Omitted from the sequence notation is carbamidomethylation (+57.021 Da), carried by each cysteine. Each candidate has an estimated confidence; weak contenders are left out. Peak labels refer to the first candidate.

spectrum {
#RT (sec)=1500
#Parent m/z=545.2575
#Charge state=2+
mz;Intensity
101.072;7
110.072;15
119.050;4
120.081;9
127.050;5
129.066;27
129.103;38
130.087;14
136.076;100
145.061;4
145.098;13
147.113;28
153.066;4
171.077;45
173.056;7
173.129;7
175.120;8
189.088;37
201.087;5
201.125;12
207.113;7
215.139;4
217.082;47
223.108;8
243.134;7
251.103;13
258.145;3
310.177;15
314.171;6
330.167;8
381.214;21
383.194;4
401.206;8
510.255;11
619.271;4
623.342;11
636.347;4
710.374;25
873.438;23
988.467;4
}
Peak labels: [(147.113, "y1 +K"), (310.177, "y2 +Y"), (381.214, "y3 +A"), (510.255, "y4 +E"), (623.342, "y5 +L"), (710.374, "y6 +S"), (873.438, "y7 +Y"), (988.467, "y8 +D"), (217.082, "b2 +TD"), (129.103, "y1-H2O"), (130.087, "y1-NH3"), (189.088, "a2"), (173.129, "internal SL-CO"), (201.087, "internal EA"), (201.125, "internal SL"), (215.139, "internal LE-CO"), (223.108, "internal YS-CO"), (243.134, "internal LE"), (251.103, "internal YS"), (314.171, "internal LEA"), (330.167, "internal SLE"), (401.206, "internal SLEA"), (136.076, "imm(Y)")]
Possible identities:
  TDYSLEAYK [almost certain]
Modifications: none | Molecular formula: C49H72N10O18 | Calculated monoisotopic mass: 1088.5026 Da | Backbone bonds with an ion: 8 of 8 | Protein match: Complement component C8 beta chain (c8b, A0A1S3R506) | Position in protein: 1019-1027 | Species: Salmo salar | Neutral mass: 1088.500 Da | Order not shown by the fragments: none

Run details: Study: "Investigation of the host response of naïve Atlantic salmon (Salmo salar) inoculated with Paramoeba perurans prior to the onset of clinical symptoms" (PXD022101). Sample source (organism): Salmo salar. Experimental condition: material: blood serum. Digest: trypsin. Setup: Q Exactive, HCD.